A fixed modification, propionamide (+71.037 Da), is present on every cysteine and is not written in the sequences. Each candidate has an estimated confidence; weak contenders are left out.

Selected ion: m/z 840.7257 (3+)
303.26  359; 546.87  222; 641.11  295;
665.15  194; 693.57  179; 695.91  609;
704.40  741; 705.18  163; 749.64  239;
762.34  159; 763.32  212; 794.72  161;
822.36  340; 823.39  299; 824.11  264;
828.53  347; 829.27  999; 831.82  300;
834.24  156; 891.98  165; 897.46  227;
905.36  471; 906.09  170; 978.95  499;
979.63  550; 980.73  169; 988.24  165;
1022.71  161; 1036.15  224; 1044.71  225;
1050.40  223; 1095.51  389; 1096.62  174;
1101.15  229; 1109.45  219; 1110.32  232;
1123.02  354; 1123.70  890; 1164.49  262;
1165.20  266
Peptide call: QFGGCFESADQKEGMAAFLEKR
ID confidence: 99%
Not ruled out: none
PTMs: only the fixed ones
Chemical formula: C109H166N30O35S2
Mass error: -0.8 ppm
From protein: short-chain-enoyl-CoA hydratase (CPZ25_015200, A0A4P9CAJ7)
Precursor neutral mass: 2519.155 Da
Labelled peaks:
- 303.26: y(2)
- 704.40: y(12)^2
- 762.34: y(13)^2
- 763.32: y(6)
- 822.36: b(7)-18
- 834.24: y(7)
- 905.36: y(16)^2
- 978.95: y(17)^2
- 988.24: b(18)^2
- 1022.71: y(9)
- 1036.15: b(19)-18^2
- 1095.51: b(10)-18
- 1096.62: b(10)-18 13C
- 1109.45: b(20)^2
- 1123.02: y(20)^2
- 1164.49: b(21)-18^2

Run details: Origin (species): Eubacterium maltosivorans. Sample conditions: material: cells; time: late exponential phase. The sample was digested using trypsin. Fragmentation: CID; instrument: LTQ Orbitrap. Fragments were measured at unit resolution, so match them within 0.5 m/z.